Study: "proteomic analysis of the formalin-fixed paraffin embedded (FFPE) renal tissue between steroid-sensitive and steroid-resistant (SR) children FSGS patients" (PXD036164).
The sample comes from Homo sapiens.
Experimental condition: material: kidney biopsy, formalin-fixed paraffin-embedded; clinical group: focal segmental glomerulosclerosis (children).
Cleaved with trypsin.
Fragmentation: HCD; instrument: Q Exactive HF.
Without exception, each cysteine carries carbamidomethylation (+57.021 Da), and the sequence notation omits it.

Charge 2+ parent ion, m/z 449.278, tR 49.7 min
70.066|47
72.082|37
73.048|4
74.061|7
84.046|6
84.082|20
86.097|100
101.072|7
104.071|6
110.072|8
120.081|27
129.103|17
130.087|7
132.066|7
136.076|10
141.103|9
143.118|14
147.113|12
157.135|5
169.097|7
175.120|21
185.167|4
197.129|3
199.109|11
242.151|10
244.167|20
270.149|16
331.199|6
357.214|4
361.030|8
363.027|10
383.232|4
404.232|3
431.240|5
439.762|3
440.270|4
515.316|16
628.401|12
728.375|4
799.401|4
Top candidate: (fo)-LGALALSPK
Est. probability: 0.90
Other possibilities: none
Molecular formula: C41H72N10O12 | Monoisotopic mass: 896.5331 Da | Share of listed intensity explained: 58% | Organism: Homo sapiens | Order not shown by the fragments: L1-G2, A5-L6
Peak labels: 70.066 imm(P); 84.082 imm(K-NH3); 86.097 imm(L/I); 129.103 y1-H2O; 130.087 y1-NH3; 147.113 y1; 199.109 b2; 242.151 a3; 244.167 y2; 270.149 b3; 331.199 y3; 383.232 b4; 440.270 parent-H2O++; 515.316 y5; 628.401 y6